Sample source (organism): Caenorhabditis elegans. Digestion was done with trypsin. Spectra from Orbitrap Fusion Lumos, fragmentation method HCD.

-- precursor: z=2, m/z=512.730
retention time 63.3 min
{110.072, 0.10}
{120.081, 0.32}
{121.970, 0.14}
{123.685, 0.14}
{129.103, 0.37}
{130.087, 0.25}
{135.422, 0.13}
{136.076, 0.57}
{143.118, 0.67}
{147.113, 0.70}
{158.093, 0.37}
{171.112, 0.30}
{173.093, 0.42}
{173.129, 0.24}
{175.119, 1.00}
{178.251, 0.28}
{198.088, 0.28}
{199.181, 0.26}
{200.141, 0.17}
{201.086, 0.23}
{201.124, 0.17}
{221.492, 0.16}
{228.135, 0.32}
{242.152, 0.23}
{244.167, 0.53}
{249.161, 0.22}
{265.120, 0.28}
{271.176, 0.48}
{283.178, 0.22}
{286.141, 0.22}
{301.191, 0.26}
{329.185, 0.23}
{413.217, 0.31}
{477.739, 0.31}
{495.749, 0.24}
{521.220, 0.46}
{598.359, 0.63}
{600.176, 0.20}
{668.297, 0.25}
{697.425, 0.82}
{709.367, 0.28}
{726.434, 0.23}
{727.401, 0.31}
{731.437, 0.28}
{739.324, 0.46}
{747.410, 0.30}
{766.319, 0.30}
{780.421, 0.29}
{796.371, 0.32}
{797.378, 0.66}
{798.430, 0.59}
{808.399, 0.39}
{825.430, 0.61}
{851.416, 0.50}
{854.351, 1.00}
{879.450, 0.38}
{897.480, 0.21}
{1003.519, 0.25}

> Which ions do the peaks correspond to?
175.119 y1 +R, 521.220 y4 +C(+57.02)GE, 739.324 y6 +AF, 854.351 y7 +D, 171.112 b2 +GI, 286.141 b3 +D, 158.093 y1-NH3, 143.118 a2, 120.081 Imm-F

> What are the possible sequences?
GIDAFC(+57.02)GER 0.95

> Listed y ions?
y1, y4, y6 and y7.

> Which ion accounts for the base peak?
Ion: y1. m/z: 175.119. Corresponds to the last residue (R), charge 1+.

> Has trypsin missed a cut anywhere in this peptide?
None were missed.